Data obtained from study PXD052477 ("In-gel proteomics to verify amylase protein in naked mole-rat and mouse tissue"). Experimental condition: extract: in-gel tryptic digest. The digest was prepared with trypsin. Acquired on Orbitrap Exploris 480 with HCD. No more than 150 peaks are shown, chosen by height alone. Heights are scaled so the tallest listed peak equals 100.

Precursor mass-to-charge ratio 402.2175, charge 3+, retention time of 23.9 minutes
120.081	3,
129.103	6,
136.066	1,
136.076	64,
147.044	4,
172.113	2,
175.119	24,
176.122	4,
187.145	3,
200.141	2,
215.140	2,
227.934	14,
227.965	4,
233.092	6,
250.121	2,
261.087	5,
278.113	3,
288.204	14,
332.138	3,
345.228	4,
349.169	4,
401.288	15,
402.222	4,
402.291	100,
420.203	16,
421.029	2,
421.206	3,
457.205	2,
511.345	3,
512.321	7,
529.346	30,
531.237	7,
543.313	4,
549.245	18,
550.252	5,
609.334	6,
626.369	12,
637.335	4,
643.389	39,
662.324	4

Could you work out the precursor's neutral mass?
Subtract 1.00728 from the m/z and multiply the result by 3: 1203.631 Da.

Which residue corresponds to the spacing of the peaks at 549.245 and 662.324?
Here the gap is 113.079, a match for leucine or isoleucine (L/I) with its residue mass of 113.084.

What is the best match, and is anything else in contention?
* AKTLEIEAC[+71.0371]R	90%

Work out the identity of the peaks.
175.119	y(1)
176.122	y(1) 13C
200.141	b(2)
332.138	y(2)-NH3
349.169	y(2)
420.203	y(3)
421.206	y(3) 13C
531.237	y(4)-H2O
543.313	b(5)
549.245	y(4)
550.252	y(4) 13C
662.324	y(5)

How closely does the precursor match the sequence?
Taking 402.2167 as the calculated m/z, the error equals +2.1 ppm.

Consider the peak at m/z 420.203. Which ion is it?
m/z 420.203 = y(3); the last 3 residues (ACR), charge 1+.

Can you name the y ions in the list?
y1, y2, y3, y4 and y5.

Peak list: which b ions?
b2 and b5.